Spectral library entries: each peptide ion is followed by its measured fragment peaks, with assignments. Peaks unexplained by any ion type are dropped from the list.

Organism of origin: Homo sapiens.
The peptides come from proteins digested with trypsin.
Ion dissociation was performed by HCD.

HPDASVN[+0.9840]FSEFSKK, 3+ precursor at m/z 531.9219
102.055	8 [Imm-E]
110.071	59 [Imm-H]
120.081	100 [Imm-F]
129.102	61 [y_1-H2O]
130.086	12 [y_1-NH3]
147.112	23 [y_1]
159.112	23 [SV-CO internal]
187.107	7 [SV internal]
189.087	5 [SE-CO internal]
213.086	7 [PD internal]
216.134	13 [SK internal]
217.081	8 [SE internal]
235.107	24 [FS internal]
235.118	22 [b_2]
275.207	6 [y_2]
284.123	6 [PDA internal]
332.135	7 [b_3-H2O]
362.239	8 [y_3]
363.195	6 [y_6++]
364.149	5 [FSE internal]
371.155	5 [PDAS internal]
421.181	7 [b_4]
436.728	7 [y_7++]
490.203	14 [b_5-H2O]
494.241	5 [y_8++]
508.214	21 [b_5]
509.307	15 [y_4]
589.271	9 [b_6-H2O]
607.281	9 [b_6]
638.351	8 [y_5]
704.297	11 [b_7-H2O]
722.307	15 [b_7]
725.381	33 [y_6]
872.449	6 [y_7]
987.475	12 [y_8]
Match probability: 99%

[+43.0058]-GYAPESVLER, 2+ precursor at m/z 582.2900
136.075	71 [Imm-Y]
175.119	15 [y_1]
187.107	6 [SV internal]
199.107	6 [PE-CO internal]
227.102	8 [PE internal]
236.102	7 [a_2]
264.097	49 [b_2]
298.139	2 [APE internal]
304.161	2 [y_2]
314.132	3 [PES internal]
335.134	5 [b_3]
415.223	19 [y_7++]
417.246	5 [y_3]
516.315	4 [y_4]
603.344	26 [y_5]
732.388	14 [y_6]
811.429	3 [y_7-H2O]
829.439	100 [y_7]
900.476	10 [y_8]
Match probability: 90%

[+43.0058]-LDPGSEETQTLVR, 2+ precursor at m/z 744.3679
127.086	3 [PG-CO internal]
129.102	14 [a_1]
155.081	11 [PG internal]
157.097	14 [b_1]
175.118	17 [y_1]
185.092	3 [DP-CO internal]
213.086	5 [DP internal]
217.081	3 [SE internal]
242.113	8 [PGS internal]
270.107	4 [DPG internal]
272.123	6 [b_2]
274.187	8 [y_2]
371.155	8 [PGSE internal]
387.270	6 [y_3]
488.317	11 [y_4]
500.199	6 [PGSEE internal]
599.806	23 [y_11-H2O++]
608.810	100 [y_11++]
616.376	10 [y_5]
657.319	4 [y_12-H2O++]
666.325	6 [y_12++]
717.424	26 [y_6]
846.466	30 [y_7]
957.498	4 [y_8-H2O]
975.506	24 [y_8]
1044.526	3 [y_9-H2O]
1062.540	25 [y_9]
1101.552	5 [y_10-H2O]
1119.560	38 [y_10]
1216.615	28 [y_11]
1331.638	3 [y_12]
Match probability: 99%